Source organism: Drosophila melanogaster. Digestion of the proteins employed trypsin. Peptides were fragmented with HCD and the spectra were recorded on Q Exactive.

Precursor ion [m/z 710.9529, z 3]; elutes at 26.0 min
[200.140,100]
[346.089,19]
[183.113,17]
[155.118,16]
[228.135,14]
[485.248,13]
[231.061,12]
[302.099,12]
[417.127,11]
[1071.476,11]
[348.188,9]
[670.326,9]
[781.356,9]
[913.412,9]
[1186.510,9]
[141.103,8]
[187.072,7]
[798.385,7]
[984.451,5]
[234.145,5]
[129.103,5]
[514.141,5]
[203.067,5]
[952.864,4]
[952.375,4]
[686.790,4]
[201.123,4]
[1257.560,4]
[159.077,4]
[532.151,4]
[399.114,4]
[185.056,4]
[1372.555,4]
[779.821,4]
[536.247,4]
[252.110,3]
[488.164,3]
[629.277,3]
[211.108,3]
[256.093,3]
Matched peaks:
234.15: y2+ +SK
348.19: y3+ +N
485.25: y4+ +H
670.33: y6+ +GQ
798.39: y7+ +Q
913.41: y8+ +D
984.45: y9+ +A
1071.48: y10+ +S
536.25: y10++
1186.51: y11+ +D
629.28: y12++ +A
686.79: y13++ +D
779.82: y15++ +AD
228.14: b2+ +NI
129.10: y1-H2O+
781.36: y7-NH3+
211.11: b2-NH3+
200.14: a2+
159.08: internal SA
185.06: internal DS-H2O
187.07: internal DA
203.07: internal DS
231.06: internal DD
252.11: internal HN
302.10: internal DDA
346.09: internal DDD
417.13: internal DDDA
ID: NIDDDADDADSADQGQHNSK (99%)
Mods: none
Molecular formula: C81H123N27O41
Calculated monoisotopic mass: 2129.8370 Da
Precursor error: -0.0 ppm
Explained intensity: 79%
Cleavages seen: 13 of 19
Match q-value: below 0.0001
Protein: Chromosomal protein D1 (D1, P22058)
Taxon: Drosophila melanogaster
Order not shown by the fragments: N1-I2, A6-D7, G15-Q16, S19-K20